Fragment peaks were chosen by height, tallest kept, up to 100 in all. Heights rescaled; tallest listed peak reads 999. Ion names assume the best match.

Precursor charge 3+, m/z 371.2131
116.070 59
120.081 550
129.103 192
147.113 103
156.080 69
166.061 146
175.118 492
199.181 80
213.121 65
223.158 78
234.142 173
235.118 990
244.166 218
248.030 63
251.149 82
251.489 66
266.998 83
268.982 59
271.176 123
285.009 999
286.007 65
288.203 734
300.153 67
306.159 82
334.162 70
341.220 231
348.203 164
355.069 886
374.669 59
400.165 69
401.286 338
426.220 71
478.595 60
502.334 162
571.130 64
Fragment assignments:
b2	235.12
y2	288.20
Imm-F	120.08
y1	175.12
y3	401.29
b3	348.20
y4	502.33
y2-NH3	271.18
internal-HL	251.15
Peptide: PHLFDTLIR
Assignment confidence: near certain
Molecular formula: C52H82N14O13 | Monoisotopic mass: 1110.6186 Da | Error: -1.0 ppm | Protein: D-aminoacylase (N-acyl-D-amino-acid deacylase) (Rmet_4772, Q1LDZ2) | Taxon: Cupriavidus metallidurans | Order not shown by the fragments: P1-H2, F4-D5

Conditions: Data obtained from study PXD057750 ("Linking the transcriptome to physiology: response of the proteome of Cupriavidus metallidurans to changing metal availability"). The sample was sourced from Cupriavidus metallidurans CH34. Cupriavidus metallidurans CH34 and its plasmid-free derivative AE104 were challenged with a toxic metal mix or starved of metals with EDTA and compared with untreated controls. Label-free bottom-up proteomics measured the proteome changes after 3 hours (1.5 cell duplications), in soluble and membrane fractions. Sample details: medium: Tris-buffered mineral salt medium with sodium gluconate. Digestion: trypsin. Setup: Orbitrap Exploris 480, HCD.